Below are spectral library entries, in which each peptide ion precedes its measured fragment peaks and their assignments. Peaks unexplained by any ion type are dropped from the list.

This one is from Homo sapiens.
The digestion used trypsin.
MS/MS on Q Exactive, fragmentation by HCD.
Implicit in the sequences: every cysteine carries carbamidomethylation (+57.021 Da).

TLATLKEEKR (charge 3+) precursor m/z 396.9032
{84.045, 10} (E-18 immonium)
{84.081, 39} (K-17 immonium)
{86.097, 47} (L/I immonium)
{101.108, 2} (K immonium)
{102.055, 7} (E immonium)
{112.087, 2} (R-17 immonium)
{145.097, 7} (int(AT-28))
{155.082, 4} (int(AT-18))
{173.092, 8} (int(AT))
{175.119, 18} (y1)
{185.129, 3} (int(LA))
{187.144, 100} (a2)
{215.140, 11} (b2)
{268.166, 6} (b3-18)
{303.214, 14} (y2)
{345.201, 8} (y5^2)
{392.737, 2} (y6-18^2)
{401.743, 16} (y6^2)
{432.258, 5} (y3)
{443.262, 3} (y7-18^2)
{452.269, 17} (y7^2)
{478.780, 15} (y8-18^2)
{487.786, 46} (y8^2)
{561.300, 19} (y4)
{672.368, 3} (y5-17)
{689.393, 15} (y5)
{802.484, 12} (y6)
{903.520, 3} (y7)
Probability correct: 0.99

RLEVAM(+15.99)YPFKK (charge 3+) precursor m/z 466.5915
{102.056, 4} (E immonium)
{104.054, 9} (M immonium)
{120.081, 17} (F immonium)
{129.102, 90} (y1-18)
{130.086, 32} (y1-17)
{136.076, 100} (Y immonium)
{143.118, 4} (int(VA-28))
{147.113, 30} (y1)
{171.114, 5} (int(VA))
{217.133, 23} (int(PF-28))
{219.079, 5} (int(AM(+15.99)))
{233.128, 8} (int(YP-28))
{245.129, 21} (int(PF))
{257.197, 8} (y2-18)
{260.168, 14} (y4^2)
{261.125, 4} (int(YP))
{270.193, 6} (b2)
{275.208, 39} (y2)
{276.171, 14} (b5-18^2)
{285.172, 16} (b5^2)
{341.701, 4} (y5^2)
{358.691, 5} (b6^2)
{371.239, 4} (a3)
{373.224, 19} (int(PFK))
{399.235, 56} (b3)
{415.220, 4} (y6^2)
{422.274, 10} (y3)
{445.258, 37} (precursor-64^3)
{470.309, 11} (a4)
{498.303, 58} (b4)
{501.317, 7} (y4-18)
{519.330, 71} (y4)
{536.283, 8} (int(YPFK))
{541.345, 15} (a5)
{569.340, 99} (b5)
{652.375, 20} (b6-64)
{682.395, 17} (y5)
{716.373, 37} (b6)
{765.428, 5} (y6-64)
{815.443, 5} (b7-64)
{829.424, 7} (y6)
{851.447, 6} (a7)
{879.441, 5} (b7)
{900.456, 4} (y7)
Probability correct: 0.99